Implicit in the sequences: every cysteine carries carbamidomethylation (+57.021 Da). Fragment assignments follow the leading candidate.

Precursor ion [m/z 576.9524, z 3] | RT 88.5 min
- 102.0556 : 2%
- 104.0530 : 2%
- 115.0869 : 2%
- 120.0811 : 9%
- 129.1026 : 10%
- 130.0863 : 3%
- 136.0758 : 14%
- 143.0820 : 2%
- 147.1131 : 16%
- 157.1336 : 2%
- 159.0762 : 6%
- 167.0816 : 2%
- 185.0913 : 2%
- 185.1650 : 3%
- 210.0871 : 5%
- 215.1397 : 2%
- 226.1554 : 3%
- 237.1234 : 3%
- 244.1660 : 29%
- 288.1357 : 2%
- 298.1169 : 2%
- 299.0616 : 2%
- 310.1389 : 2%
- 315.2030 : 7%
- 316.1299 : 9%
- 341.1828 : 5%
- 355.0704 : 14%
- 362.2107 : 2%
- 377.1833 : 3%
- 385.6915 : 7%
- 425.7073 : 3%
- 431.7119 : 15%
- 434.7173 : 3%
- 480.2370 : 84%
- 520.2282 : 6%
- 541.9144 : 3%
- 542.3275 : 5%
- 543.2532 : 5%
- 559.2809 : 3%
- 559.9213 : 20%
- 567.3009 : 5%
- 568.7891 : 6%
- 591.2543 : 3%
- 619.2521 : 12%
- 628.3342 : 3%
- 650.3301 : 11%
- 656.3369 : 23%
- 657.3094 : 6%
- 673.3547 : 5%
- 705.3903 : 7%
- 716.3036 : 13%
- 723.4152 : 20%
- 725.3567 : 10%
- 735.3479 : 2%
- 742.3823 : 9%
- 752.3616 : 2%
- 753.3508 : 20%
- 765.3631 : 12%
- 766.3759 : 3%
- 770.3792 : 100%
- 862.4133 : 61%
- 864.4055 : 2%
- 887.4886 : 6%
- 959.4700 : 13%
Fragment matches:
147.1131 y1
244.1660 y2
315.2030 y3
650.3301 y6
765.3631 y7
862.4133 y8
431.7119 y8^2+
959.4700 y9
480.2370 y9^2+
656.3369 b6
770.3792 b7
385.6915 b7^2+
129.1026 y1-18
130.0863 y1-17
226.1554 y2-18
753.3508 b7-17
377.1833 b7-17^2+
425.7073 b8-17^2+
157.1336 a2
742.3823 a7
310.1389 PPD internal
619.2521 PDGFMA internal
102.0556 immonium E
104.0530 immonium M
120.0811 immonium F
Suggested sequence: LAREGENPPDGFMAPK
Match confidence: high
Modified residues: none
Bonds covered: 8 of 15
Organism: Homo sapiens

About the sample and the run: The sample originates from Homo sapiens. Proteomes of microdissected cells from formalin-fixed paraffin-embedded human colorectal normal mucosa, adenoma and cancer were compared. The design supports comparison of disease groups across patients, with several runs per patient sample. Proteins were digested with trypsin. Fragmentation method: HCD.